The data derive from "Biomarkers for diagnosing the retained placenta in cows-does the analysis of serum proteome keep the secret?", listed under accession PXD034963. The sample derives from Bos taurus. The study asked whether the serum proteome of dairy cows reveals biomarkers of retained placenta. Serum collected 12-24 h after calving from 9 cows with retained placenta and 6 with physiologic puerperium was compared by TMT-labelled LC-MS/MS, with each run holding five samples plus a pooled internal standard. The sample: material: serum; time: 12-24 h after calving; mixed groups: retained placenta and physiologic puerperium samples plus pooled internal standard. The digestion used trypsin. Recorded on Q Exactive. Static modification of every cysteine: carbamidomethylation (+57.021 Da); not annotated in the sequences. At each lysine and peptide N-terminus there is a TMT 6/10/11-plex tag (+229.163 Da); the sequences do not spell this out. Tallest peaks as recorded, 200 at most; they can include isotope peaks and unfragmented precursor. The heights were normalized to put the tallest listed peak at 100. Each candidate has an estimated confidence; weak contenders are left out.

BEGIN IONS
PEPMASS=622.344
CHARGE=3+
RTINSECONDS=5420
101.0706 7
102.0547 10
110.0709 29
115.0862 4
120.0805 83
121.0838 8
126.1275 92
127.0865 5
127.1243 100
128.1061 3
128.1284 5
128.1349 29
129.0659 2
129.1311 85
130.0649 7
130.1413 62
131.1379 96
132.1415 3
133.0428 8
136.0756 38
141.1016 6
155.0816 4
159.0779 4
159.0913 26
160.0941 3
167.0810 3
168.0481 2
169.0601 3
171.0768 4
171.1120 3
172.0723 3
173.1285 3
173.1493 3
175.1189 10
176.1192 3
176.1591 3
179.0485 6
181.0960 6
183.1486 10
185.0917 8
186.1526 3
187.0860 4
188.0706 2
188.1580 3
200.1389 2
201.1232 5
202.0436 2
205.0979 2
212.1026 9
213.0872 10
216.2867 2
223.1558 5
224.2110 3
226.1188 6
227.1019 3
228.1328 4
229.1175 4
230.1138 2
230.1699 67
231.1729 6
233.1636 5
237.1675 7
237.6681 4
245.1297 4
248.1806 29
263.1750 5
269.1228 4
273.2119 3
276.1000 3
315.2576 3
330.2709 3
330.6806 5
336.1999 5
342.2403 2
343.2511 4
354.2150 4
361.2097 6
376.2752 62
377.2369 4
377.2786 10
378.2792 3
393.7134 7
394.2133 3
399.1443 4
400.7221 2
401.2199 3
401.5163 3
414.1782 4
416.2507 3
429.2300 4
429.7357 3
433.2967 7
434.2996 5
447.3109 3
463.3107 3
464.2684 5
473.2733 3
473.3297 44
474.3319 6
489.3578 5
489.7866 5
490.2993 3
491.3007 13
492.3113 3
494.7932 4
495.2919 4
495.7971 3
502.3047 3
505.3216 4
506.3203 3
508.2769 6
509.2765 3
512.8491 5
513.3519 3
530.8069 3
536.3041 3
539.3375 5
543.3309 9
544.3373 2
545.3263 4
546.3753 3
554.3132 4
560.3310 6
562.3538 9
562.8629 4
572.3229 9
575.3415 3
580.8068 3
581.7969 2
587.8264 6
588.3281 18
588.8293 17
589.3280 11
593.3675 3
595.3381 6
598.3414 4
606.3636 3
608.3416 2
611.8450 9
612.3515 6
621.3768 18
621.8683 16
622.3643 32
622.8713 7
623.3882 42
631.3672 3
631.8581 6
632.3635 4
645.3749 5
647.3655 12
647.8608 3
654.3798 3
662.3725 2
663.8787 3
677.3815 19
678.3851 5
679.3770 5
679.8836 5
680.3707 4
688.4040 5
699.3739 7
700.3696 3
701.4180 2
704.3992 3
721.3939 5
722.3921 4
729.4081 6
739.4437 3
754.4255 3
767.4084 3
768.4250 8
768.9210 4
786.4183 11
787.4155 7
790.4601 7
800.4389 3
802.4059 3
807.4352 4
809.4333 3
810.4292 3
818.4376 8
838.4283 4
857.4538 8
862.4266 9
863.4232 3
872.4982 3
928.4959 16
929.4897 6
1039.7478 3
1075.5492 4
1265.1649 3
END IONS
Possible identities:
1. GPSTVDAAFLWDK (firm, 99%)
Calculated monoisotopic mass: 1864.0136 Da
From protein: Hemopexin (HPX, Q3SZV7)
Protein positions: 297-309
Organism: Bos taurus
Neutral mass: 1864.010 Da
Order not shown by the fragments: G1-T4, V5-D6
Peaks accounted for: tag reporter 127.1243, tag reporter 131.1379, tag reporter 126.1275, tag reporter 129.1311, Imm-F 120.0805, tag ion 230.1699, tag reporter 130.1413, y1 376.2752, tag reporter 128.1349, Imm-W 159.0913, y3 677.3815, b8 928.4959, y2 491.3007, b6 786.4183, y1+i 377.2786, b4 572.3229, Imm-F+i 121.0838, b7 857.4538, y4 790.4601, b6+i 787.4155, tag ion+i 231.1729, tag reporter 128.1284, y3+i 678.3851, y3-NH3²⁺ 330.6806, b4-H2O 554.3132, b9 1075.5492, tag reporter+i 132.1415, Imm-W+i 160.0941, y1+2i 378.2792